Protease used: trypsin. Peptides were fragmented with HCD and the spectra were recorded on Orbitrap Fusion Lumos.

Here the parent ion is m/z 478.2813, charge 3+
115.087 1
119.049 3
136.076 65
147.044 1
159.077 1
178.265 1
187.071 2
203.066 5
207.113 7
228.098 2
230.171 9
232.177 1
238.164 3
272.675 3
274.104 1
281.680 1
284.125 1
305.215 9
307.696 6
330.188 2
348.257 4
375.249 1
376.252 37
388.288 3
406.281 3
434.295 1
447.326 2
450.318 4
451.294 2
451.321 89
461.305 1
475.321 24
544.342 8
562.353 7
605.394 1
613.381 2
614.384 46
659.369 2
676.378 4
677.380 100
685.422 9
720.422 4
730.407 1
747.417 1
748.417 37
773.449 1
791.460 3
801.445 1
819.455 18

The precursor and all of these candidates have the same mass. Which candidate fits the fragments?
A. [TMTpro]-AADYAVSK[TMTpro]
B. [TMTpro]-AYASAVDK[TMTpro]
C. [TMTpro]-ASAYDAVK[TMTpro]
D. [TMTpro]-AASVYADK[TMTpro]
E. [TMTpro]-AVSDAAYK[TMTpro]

E.

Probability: 0.99
Fragment ions:
m/z 677.38: b4
m/z 451.32: y1
m/z 136.08: Imm-Y
m/z 614.38: y2
m/z 748.42: b5
m/z 376.25: b1
m/z 475.32: b2
m/z 819.46: b6
m/z 685.42: y3
m/z 305.22: whole tag
m/z 544.34: b3-H2O
m/z 562.35: b3
m/z 307.70: y2²⁺
m/z 203.07: internal-SD
m/z 720.42: a5
m/z 348.26: a1
m/z 791.46: a6
m/z 659.37: b4-H2O
m/z 447.33: a2
m/z 187.07: internal-DA
m/z 801.45: b6-H2O
m/z 274.10: internal-SDA
m/z 159.08: internal-DA-CO
m/z 434.30: y1-NH3
m/z 730.41: b5-H2O